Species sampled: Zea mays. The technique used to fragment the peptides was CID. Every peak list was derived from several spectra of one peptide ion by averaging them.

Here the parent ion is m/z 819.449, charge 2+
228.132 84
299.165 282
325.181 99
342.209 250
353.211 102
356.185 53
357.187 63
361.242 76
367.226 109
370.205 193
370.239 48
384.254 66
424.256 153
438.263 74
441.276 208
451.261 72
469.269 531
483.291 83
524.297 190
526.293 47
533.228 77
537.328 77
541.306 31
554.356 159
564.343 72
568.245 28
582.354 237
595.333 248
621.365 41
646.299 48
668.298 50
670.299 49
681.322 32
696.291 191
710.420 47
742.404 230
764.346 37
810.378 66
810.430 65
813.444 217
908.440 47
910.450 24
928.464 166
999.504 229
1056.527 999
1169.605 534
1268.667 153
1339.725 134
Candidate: GLGAAVLGADAFAYLTK - 99%
PTMs: none; Molecular formula: C76H120N18O22; Monoisotopic mass: 1636.8825 Da; Share of listed intensity explained: 77%
Peak labels:
m/z 228.13: b3
m/z 299.17: b4
m/z 342.21: a5
m/z 361.24: y3
m/z 370.21: b5
m/z 441.28: a6
m/z 451.26: b6-H2O
m/z 469.27: b6
m/z 524.30: y4
m/z 554.36: a7
m/z 564.34: b7-H2O
m/z 582.35: b7
m/z 595.33: y5
m/z 621.37: b8-H2O
m/z 710.42: b9
m/z 742.40: y6
m/z 810.43: p-H2O++
m/z 813.44: y7
m/z 910.45: y8-H2O
m/z 928.46: y8
m/z 999.50: y9
m/z 1056.53: y10
m/z 1169.61: y11
m/z 1268.67: y12
m/z 1339.73: y13